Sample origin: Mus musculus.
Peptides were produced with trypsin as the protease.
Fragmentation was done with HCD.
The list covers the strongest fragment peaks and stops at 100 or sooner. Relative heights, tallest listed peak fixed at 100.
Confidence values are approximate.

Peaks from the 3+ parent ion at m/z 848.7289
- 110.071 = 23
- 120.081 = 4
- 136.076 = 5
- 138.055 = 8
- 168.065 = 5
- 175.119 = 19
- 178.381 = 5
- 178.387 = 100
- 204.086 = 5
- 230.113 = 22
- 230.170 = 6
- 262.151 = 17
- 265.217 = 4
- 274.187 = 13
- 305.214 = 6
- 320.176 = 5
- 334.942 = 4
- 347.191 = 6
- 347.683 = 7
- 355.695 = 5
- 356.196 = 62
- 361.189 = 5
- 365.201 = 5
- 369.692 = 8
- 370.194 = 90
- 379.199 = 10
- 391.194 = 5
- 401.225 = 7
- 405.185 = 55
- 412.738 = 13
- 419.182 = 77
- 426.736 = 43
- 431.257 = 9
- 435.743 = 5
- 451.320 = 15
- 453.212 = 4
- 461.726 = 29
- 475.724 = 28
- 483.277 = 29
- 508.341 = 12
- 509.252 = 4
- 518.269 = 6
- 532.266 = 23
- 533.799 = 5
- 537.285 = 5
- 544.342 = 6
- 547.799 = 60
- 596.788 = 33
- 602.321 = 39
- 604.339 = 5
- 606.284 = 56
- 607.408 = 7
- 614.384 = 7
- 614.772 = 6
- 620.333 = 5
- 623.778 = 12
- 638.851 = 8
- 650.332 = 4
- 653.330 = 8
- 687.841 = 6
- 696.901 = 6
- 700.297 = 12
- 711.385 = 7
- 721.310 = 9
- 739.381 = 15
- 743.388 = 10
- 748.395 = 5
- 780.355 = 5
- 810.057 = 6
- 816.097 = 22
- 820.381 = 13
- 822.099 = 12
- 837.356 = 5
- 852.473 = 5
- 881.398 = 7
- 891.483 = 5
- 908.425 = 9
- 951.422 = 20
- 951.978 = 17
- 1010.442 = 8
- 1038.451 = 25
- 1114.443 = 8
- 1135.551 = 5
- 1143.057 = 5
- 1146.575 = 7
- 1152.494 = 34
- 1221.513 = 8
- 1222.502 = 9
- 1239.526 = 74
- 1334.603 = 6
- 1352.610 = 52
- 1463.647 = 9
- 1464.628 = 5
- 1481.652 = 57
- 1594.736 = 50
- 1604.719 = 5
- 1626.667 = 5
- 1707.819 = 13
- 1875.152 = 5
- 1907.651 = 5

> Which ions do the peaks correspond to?
mz,ion
175.119,y1 +R
262.151,y2 +S
391.194,y3 +E
606.284,y5 +SQ
721.310,y6 +D
820.381,y7 +V
951.422,y8 +M
1038.451,y9 +S
1152.494,y10 +N
1239.526,y11 +S
1352.610,y12 +L
1481.652,y13 +E
1594.736,y14 +L
1707.819,y15 +L
700.297,b4
837.356,b5 +H
419.182,b5++
475.724,b6++ +L
532.266,b7++ +L
596.788,b8++ +E
653.330,b9++ +L
1221.513,y11-H2O
1222.502,y11-NH3
1334.603,y12-H2O
1463.647,y13-H2O
1464.628,y13-NH3
431.257,b2-H3PO4
602.321,b4-H3PO4
739.381,b5-H3PO4
370.194,b5-H3PO4++
426.736,b6-H3PO4++
483.277,b7-H3PO4++
547.799,b8-H3PO4++
604.339,b9-H3PO4++
687.841,b10-H2O++
748.395,b12-H3PO4++
110.071,imm. H
305.214,cleaved tag

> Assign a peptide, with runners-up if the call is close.
[TMTpro]-GS[Phospho]GNHLLELSNSMVDSQESR
Match probability: 0.99

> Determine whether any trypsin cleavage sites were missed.
None were missed.

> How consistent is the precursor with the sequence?
Against the calculated m/z of 848.7289, the error is 0.0 ppm.

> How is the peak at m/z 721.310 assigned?
Ion: y6. m/z: 721.310. Corresponds to the last 6 residues (DSQESR), charge 1+.

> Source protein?
G protein-regulated inducer of neurite outgrowth 3 (Gprin3, Q8BWS5), residues 358 to 377.